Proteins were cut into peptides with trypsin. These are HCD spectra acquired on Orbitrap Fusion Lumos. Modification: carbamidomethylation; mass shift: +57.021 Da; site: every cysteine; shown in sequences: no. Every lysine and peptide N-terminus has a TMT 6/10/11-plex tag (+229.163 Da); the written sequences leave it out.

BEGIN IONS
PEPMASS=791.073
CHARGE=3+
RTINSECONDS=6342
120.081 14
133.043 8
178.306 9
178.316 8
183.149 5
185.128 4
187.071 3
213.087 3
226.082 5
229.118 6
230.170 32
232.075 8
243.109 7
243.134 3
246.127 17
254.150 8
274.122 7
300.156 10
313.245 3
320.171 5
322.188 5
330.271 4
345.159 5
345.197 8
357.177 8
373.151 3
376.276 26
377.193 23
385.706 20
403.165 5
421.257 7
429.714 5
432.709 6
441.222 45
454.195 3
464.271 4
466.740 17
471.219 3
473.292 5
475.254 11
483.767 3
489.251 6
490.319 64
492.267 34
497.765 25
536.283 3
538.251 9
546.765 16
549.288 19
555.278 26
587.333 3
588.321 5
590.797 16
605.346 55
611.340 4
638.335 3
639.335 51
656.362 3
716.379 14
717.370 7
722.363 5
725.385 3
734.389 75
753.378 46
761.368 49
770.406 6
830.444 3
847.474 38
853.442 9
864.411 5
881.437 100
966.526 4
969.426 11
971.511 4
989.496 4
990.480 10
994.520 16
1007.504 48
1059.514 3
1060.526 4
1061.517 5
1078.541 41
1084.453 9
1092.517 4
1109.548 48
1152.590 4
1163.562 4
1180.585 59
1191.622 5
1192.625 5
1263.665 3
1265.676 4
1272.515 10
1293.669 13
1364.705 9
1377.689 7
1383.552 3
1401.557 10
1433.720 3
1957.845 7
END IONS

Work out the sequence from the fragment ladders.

A precursor at m/z 791.073 with charge 3+ means a neutral mass of 2370.197 Da.

The y series is read from the C-terminus and starts from water plus a proton (19.018):
y1 376.276: +357.258 = K(+229.16)
y2 490.319: +114.043 = N
y3 605.346: +115.027 = D
y4 734.389: +129.043 = E
y5 847.474: +113.085 = L/I
y6 1007.504: +160.030 = C(+57.02)
y7 1078.541: +71.037 = A
y8 1191.622: +113.081 = L/I
y(n) 1377.689: +186.067 = a gap (could be W, or A + D, or E + G, in either order)
Step from the last y ion to MH+: 993.52 = an unread stretch

b ions: N-terminus first, starting mass one proton (1.007):
b1 345.197: +344.190 = D with the terminal +229.16
b2 492.267: +147.070 = F
b3 639.335: +147.068 = F
b4 753.378: +114.043 = N
b5 881.437: +128.059 = Q
b6 994.520: +113.083 = L/I
b7 1109.548: +115.028 = D
b8 1180.585: +71.037 = A
b9 1293.669: +113.084 = L/I
b10 1364.705: +71.036 = A

Record: peptide DFFNQIDALACLEDNK, matched; mass 2370.193 Da, calculated. The ladders do not distinguish L from I.

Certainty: 99%
Marked peaks: 120.081 -> imm F; 133.043 -> imm C(cam); 185.128 -> int. AL; 187.071 -> int. DA; 229.118 -> int. ID; 230.170 -> cleaved tag; 232.075 -> int. AC; 243.109 -> int. NQ; 243.134 -> int. LE; 246.127 -> int. CL-CO; 274.122 -> int. CL; 300.156 -> int. IDA; 345.159 -> int. LAC; 345.197 -> b1; 357.177 -> int. QID; 376.276 -> y1; 403.165 -> int. CLE; 464.271 -> a2; 471.219 -> int. NQID; 473.292 -> y2-NH3; 490.319 -> y2; 492.267 -> b2; 587.333 -> y3-H2O; 588.321 -> y3-NH3; 605.346 -> y3; 611.340 -> a3; 639.335 -> b3; 716.379 -> y4-H2O; 725.385 -> a4; 734.389 -> y4; 753.378 -> b4; 830.444 -> y5-NH3; 847.474 -> y5; 853.442 -> a5; 864.411 -> b5-NH3; 881.437 -> b5; 966.526 -> a6; 989.496 -> y6-H2O; 990.480 -> y6-NH3; 994.520 -> b6; 1007.504 -> y6; 1060.526 -> y7-H2O; 1061.517 -> y7-NH3; 1078.541 -> y7; 1092.517 -> b7-NH3; 1109.548 -> b7; 1152.590 -> a8; 1163.562 -> b8-NH3; 1180.585 -> b8; 1191.622 -> y8; 1192.625 -> y8 isotope; 1265.676 -> a9; 1293.669 -> b9; 1364.705 -> b10; 1377.689 -> y10
Likely also present: DGFPDPIEGMDSCWDVFR [z=3] - 322.188 -> y2; 421.257 -> y3; 536.283 -> y4; 549.288 -> b3; 722.363 -> y5; 761.368 -> b5; 969.426 -> y7; 971.511 -> b7; 1084.453 -> y8; 1272.515 -> y10; 1401.557 -> y11